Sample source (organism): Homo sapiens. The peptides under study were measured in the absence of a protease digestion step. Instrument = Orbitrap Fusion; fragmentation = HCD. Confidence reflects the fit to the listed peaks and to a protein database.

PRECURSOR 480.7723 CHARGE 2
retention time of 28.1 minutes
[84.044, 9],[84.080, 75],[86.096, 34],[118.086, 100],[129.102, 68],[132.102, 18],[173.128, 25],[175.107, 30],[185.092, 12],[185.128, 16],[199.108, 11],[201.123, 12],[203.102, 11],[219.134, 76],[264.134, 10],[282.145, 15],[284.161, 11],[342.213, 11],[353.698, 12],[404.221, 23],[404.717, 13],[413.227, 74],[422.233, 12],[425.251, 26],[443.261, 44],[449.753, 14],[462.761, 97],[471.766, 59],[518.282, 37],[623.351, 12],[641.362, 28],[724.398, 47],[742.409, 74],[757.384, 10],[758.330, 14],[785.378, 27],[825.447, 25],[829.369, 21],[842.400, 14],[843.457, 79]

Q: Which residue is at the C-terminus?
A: Valine (V)

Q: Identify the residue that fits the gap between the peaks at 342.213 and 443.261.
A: The interval measures 101.048 and matches threonine (T), residue mass 101.048.

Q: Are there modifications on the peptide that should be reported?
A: No, there is none to report.

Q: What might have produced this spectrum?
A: KVNTPTTTV (99%)

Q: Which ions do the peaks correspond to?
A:
y1 118.086
y2 219.134
y5 518.282
b3 342.213
b4 443.261
b6 641.362
b7 742.409
b8 843.457
b8++ 422.233
y2-H2O 201.123
b4-H2O 425.251
b6-H2O 623.351
b7-H2O 724.398
b8-H2O 825.447
b8-H2O++ 413.227
prec-H2O++ 471.766
internal TT-CO 175.107
internal TT-H2O 185.092
internal TP 199.108
internal TT 203.102
imm K-NH3 84.080

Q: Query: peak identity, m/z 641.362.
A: The peak at m/z 641.362 is the ion b6, which here means the first 6 residues (KVNTPT), charge 1+.